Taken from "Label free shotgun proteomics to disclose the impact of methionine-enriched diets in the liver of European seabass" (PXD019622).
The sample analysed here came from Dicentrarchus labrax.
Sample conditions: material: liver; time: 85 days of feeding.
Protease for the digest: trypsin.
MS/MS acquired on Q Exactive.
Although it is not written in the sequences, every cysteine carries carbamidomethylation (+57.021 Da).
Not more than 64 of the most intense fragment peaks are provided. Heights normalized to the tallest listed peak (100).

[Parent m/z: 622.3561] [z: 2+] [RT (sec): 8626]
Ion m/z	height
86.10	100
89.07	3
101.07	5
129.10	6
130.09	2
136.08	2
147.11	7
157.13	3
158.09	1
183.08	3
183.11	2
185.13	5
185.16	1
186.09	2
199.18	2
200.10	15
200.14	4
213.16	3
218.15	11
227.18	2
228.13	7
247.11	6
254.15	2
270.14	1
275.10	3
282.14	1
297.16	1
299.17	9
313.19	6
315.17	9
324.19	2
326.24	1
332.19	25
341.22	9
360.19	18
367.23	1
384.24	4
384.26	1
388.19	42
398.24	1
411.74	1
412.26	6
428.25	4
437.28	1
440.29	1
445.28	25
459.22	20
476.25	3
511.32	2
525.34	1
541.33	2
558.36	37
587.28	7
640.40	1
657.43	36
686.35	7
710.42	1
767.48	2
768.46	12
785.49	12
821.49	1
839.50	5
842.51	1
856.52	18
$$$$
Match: (pyro)-QYIAQVLLNAK
Certainty: 0.99
Chemical formula: C58H94N14O16; Error: +0.3 ppm; Intensity explained: 93%; Backbone bonds with an ion: 9 of 10; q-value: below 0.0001; Protein: glycine hydroxymethyltransferase (LOC127377667, A0A8C4H5R4); Species: Dicentrarchus labrax; Stretches of unproven order: Q1-Y2
Interpreted peaks:
L/I immonium: 86.10
b3: 388.19
y5: 558.36
y6: 657.43
y3: 332.19
y4: 445.28
b4: 459.22
a3: 360.19
y8: 856.52
int. AQ: 200.10
y7: 785.49
y7-NH3: 768.46
y2: 218.15
y3-NH3: 315.17
int. AQV: 299.17
int. QVL: 341.22
y1: 147.11
b5: 587.28
b6: 686.35
int. QV: 228.13
int. IAQ: 313.19
int. IAQV: 412.26
a2: 247.11
y1-H2O: 129.10
int. IA: 185.13
y8-NH3: 839.50
Q immonium: 101.07
y2-H2O: 200.14
y4-NH3: 428.25
int. VL: 213.16
b2: 275.10
int. IA-CO: 157.13
int. YIAQ: 476.25
y1-NH3: 130.09
Y immonium: 136.08
int. LL: 227.18
y5-NH3: 541.33
int. NA: 186.09
int. LL-CO: 199.18
int. VLLN: 440.29
int. VL-CO: 185.16
int. NA-CO: 158.09
y6-NH3: 640.40
int. VLL: 326.24